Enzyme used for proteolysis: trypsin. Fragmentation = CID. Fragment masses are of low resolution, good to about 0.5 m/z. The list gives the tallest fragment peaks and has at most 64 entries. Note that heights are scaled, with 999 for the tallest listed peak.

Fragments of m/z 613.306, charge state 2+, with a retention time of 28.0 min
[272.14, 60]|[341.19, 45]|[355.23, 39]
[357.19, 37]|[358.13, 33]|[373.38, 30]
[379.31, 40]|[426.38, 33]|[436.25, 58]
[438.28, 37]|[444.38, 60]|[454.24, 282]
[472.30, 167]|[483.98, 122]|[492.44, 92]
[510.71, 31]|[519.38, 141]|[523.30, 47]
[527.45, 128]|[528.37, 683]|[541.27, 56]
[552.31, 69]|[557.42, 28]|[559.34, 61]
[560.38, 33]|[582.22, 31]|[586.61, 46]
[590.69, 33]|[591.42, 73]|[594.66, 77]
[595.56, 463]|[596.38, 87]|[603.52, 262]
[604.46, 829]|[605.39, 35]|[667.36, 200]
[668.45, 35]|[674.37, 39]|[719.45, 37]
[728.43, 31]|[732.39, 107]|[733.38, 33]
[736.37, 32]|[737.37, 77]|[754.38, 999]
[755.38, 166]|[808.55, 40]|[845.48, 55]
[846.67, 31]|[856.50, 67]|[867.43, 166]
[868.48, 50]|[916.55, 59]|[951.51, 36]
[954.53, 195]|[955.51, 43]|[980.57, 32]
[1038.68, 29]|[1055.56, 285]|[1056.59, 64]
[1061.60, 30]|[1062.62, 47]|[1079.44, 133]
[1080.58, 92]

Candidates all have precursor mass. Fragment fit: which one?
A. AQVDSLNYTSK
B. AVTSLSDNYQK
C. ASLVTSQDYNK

AVTSLSDNYQK (B). b and y ions matched: 2 for A, 14 for B and 7 for C.

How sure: 99%
Annotated peaks:
| m/z | ion |
|---|---|
| 754.38 | y6 |
| 604.46 | precursor-H2O^2 |
| 528.37 | y9^2 |
| 1055.56 | y9 |
| 454.24 | b5-H2O |
| 667.36 | y5 |
| 954.53 | y8 |
| 472.30 | b5 |
| 867.43 | y7 |
| 755.38 | y6 13C |
| 519.38 | y9-H2O^2 |
| 1079.44 | b10 |
| 1080.58 | b10 13C |
| 737.37 | y6-NH3 |
| 552.31 | y4 |
| 1056.59 | y9 13C |
| 559.34 | b6 |
| 272.14 | b3 |
| 541.27 | b6-H2O |
| 868.48 | y7 13C |
| 341.19 | b4-H2O |
| 955.51 | y8 13C |
| 674.37 | b7 |
| 438.28 | y3 |
| 951.51 | b9 |
| 668.45 | y5 13C |
| 736.37 | y6-H2O |
| 1061.60 | b10-H2O |